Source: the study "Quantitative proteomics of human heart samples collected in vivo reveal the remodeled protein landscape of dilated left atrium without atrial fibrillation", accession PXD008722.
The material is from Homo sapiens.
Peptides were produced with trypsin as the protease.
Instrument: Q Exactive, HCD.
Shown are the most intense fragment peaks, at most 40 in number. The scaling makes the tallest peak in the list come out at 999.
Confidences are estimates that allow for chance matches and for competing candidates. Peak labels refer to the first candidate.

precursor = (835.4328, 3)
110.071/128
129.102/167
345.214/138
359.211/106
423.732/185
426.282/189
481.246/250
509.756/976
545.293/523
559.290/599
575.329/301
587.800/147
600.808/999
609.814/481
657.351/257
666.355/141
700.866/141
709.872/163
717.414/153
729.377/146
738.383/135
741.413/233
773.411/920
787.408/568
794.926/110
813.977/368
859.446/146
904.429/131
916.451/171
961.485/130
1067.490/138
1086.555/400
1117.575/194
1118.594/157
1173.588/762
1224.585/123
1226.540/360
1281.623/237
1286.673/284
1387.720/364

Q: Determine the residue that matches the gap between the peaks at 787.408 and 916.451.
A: That is a gap of 129.043, so it matches glutamate (E) (residue mass 129.043).

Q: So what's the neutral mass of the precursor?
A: Neutral mass = 3 × (m/z − 1.00728) = 2503.277 Da.

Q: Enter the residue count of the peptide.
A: 23 residues.

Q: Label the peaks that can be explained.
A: 575.33 is y4+, 787.41 is y6+ +PD, 916.45 is y7+ +E, 1086.56 is y9+ +GL, 1173.59 is y10+ +S, 1286.67 is y11+ +I, 1387.72 is y12+ +T, 426.28 is b4+, 717.41 is b7+ +PGH, 359.21 is b7++, 423.73 is b8++ +E, 961.49 is b9+ +D, 481.25 is b9++, 509.76 is b10++ +G, 1117.58 is b11+ +V, 559.29 is b11++, 609.81 is b12++ +T, 666.36 is b13++ +I, 709.87 is b14++ +S, 738.38 is b15++ +G, 794.93 is b16++ +L, 859.45 is b17++ +E, 129.10 is y1-H2O+, 600.81 is b12-H2O++, 657.35 is b13-H2O++, 700.87 is b14-H2O++, 729.38 is b15-H2O++, 110.07 is Imm-H

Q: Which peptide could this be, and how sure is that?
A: {"AVRVPGHEDGVTISGLEPDHKYK": "99%"}

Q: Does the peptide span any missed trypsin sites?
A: 2, on the C-terminal side of R3 and K21.